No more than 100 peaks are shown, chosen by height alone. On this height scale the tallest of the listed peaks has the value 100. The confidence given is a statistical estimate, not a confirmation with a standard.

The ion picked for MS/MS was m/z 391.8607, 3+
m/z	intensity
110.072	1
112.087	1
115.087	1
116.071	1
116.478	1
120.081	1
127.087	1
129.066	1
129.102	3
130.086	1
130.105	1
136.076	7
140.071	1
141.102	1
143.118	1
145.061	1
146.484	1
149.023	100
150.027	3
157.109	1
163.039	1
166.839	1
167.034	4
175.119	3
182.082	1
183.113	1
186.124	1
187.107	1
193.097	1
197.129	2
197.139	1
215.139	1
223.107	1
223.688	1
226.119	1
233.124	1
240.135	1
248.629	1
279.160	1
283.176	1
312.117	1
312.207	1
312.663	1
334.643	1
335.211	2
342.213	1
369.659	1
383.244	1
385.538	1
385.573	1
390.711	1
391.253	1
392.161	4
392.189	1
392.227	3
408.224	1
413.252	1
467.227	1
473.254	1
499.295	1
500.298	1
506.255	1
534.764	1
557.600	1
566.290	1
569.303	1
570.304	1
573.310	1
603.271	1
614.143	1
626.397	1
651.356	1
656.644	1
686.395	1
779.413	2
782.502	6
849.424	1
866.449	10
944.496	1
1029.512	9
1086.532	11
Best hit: SGYSGRVYER - 99%
Modifications: none
Elemental formula: C50H76N16O17
Mass error: +2.4 ppm
Intensity explained: 23%
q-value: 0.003
Organism: Homo sapiens
Measured neutral mass: 1172.560 Da
Order not shown by the fragments: G5-R6, Y8-E9
Peaks accounted for:
* 112.087 = R-17 immonium
* 136.076 = Y immonium
* 145.061 = b(2)
* 157.109 = y(1)-18
* 175.119 = y(1)
* 467.227 = y(3)
* 506.255 = y(8)-18^2+
* 534.764 = y(9)-18^2+
* 566.290 = y(4)
* 779.413 = y(6)
* 849.424 = y(7)-17
* 866.449 = y(7)
* 1029.512 = y(8)
* 1086.532 = y(9)

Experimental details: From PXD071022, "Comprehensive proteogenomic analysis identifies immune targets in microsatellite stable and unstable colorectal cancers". Taxon: Homo sapiens. Conditions of this sample: material: primary tumor tissue (colon); clinical group: colorectal adenocarcinoma; extract: HLA class I peptides (W6/32 immunoprecipitation). The analysis was done without digesting the sample with a protease. Acquisition instrument: Orbitrap Ascend.